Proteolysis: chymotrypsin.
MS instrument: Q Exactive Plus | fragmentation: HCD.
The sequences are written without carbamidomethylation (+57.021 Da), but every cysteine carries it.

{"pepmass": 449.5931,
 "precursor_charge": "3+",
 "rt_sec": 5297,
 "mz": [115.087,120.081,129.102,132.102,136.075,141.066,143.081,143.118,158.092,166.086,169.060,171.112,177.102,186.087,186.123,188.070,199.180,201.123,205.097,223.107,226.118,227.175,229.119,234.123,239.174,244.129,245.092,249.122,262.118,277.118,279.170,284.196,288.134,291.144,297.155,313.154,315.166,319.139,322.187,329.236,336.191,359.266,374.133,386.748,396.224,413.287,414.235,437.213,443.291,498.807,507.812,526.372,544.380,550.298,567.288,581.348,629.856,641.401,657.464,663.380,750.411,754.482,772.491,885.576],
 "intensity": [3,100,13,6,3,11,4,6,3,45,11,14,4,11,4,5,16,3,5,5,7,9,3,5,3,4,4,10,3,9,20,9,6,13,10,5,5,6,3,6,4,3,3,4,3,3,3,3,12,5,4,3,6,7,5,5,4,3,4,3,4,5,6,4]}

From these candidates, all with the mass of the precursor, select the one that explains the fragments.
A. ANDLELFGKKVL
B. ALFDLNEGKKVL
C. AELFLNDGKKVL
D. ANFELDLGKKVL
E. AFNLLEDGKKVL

The peptide is ANFELDLGKKVL (D).

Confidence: 99%
Peak assignments: 120.08: immonium F, 132.10: y1, 158.09: a2, 169.06: b2-NH3, 186.09: b2, 329.24: y6^2, 359.27: y3, 386.75: y7^2, 413.29: int GKKV, 414.24: int DLGK, 443.29: y8^2, 498.81: y9-H2O^2, 507.81: y9^2, 544.38: y5, 581.35: y10^2, 629.86: y11-NH3^2, 657.46: y6, 754.48: y7-H2O, 772.49: y7, 885.58: y8